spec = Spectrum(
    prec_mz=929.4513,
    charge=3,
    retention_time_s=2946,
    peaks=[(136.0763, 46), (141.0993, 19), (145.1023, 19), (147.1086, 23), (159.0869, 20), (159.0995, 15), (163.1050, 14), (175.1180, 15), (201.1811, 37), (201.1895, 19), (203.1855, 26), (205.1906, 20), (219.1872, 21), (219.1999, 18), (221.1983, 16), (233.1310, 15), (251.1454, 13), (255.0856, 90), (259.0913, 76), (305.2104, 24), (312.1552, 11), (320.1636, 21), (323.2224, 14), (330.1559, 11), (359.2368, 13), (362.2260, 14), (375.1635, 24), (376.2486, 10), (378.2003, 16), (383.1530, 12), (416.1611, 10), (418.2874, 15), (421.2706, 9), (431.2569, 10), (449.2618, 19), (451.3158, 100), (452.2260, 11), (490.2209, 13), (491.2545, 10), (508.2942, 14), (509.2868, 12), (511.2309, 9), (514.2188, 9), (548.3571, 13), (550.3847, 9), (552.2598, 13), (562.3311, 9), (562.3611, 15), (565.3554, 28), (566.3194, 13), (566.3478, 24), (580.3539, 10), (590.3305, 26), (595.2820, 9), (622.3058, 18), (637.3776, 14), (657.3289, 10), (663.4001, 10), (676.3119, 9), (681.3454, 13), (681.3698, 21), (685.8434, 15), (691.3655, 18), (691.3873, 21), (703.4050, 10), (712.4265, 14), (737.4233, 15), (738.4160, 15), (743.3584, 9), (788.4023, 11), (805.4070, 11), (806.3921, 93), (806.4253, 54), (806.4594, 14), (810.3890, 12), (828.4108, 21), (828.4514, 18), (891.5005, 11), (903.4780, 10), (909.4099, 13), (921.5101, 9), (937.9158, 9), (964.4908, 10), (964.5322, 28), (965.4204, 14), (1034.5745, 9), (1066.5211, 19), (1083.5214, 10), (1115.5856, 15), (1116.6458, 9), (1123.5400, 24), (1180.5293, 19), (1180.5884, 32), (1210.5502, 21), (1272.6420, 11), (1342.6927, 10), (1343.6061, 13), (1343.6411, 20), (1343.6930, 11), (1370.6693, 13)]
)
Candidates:
1. [iTRAQ8plex]-GSIEDPYNYLQSWTFN[Deamidated]N[Deamidated]K[iTRAQ8plex] (99%)
Modified residues: an iTRAQ 8-plex tag on the N-terminus, deamidation on N16, deamidation on N17 and an iTRAQ 8-plex tag on K18 | Molecular formula: C113[13C]14H184N28[15N]2O40 | Mass error: -13.5 ppm
Marked peaks:
imm Y 136.0763
a2 421.2706
b2-H2O 431.2569
b2 449.2618
y1 451.3158
b3 562.3611
y2 566.3478
y8-NH3(2+) 657.3289
a4 663.4001
y3 681.3698
b4 691.3873
b5-H2O 788.4023
b5 806.4253
y4 828.4514
b6 903.4780
b7 1066.5211
y6 1115.5856
b8 1180.5884
b9 1343.6411

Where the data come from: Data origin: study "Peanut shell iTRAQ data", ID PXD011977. Sample source (organism): Arachis hypogaea. Sample conditions: run type: fraction series; material: shell; extract: high-pH reversed-phase peptide fraction; itraq channels: mixed treatment conditions. The digesting enzyme was trypsin. The peptides were measured on TripleTOF 5600.